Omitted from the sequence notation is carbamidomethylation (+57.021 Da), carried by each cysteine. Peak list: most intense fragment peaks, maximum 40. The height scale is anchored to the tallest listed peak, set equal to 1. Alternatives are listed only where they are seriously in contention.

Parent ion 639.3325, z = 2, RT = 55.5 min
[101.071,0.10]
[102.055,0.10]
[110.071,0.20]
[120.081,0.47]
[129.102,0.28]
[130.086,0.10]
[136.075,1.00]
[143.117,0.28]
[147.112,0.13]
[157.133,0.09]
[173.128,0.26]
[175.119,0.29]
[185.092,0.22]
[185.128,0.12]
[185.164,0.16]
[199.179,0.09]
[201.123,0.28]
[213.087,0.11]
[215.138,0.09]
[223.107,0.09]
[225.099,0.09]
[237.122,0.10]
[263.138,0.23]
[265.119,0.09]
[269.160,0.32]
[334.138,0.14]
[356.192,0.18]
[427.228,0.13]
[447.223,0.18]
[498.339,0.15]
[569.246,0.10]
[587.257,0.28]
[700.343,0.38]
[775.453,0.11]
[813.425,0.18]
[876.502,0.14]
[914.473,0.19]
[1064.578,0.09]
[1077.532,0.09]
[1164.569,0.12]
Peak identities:
269.160 y2 +HL
356.192 y3 +S
427.228 y4 +A
587.257 y5 +C
700.343 y6 +L
813.425 y7 +I
914.473 y8 +T
1077.532 y9 +Y
1164.569 y10 +S
201.123 b2 +IS
569.246 y5-H2O
447.223 b4-H2O
173.128 a2
215.138 internal-TI
225.099 internal-SH
237.122 internal-YT-CO
265.119 internal-YT
110.071 imm. H
136.075 imm. Y
Suggested sequence: ISYTILCASHL - confident
Calculated mass: 1276.6486 Da | Precursor error: +1.5 ppm | Intensity explained: 55% | Cleavages seen: 9 of 10 | Organism: Phaeodactylum tricornutum | Measured neutral mass: 1276.650 Da | Peptide ends: one end was not made by the enzyme | Residues the ladder does not order: H10-L11

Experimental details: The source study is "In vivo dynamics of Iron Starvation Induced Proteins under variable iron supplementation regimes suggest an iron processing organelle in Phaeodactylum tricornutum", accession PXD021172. Species of origin: Phaeodactylum tricornutum. Recorded for this sample: material: cells. Proteins were cut into peptides with trypsin. Instrument = Q Exactive Plus.